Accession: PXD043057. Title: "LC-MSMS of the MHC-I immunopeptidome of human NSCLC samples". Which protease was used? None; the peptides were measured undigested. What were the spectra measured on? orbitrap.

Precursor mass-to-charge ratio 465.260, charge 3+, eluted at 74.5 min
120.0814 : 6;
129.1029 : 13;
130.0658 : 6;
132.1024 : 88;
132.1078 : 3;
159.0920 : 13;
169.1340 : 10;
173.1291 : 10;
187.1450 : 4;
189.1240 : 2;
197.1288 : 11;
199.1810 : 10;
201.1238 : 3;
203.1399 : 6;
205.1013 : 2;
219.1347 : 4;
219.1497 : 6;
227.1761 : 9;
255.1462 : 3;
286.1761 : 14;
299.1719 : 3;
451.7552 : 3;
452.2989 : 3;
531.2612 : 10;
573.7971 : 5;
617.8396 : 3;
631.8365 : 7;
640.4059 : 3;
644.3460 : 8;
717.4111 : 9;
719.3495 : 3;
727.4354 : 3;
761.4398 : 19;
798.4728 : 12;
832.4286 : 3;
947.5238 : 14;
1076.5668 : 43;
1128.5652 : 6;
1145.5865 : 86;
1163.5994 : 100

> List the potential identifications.
1. KPRHIEWESVL: 95%

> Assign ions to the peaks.
132.10 -> y1, 761.44 -> b6, 947.52 -> b7, 1076.57 -> b8, 1163.60 -> b9, 631.84 -> b10++, 1145.59 -> b9-H2O, 159.09 -> Imm-W

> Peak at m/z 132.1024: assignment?
The ion at m/z 132.1024 is y1, corresponding to the last residue (L), charge 1+.

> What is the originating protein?
Catenin delta-1 (CTNND1, O60716), residues 517 to 527.

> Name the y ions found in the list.
y1.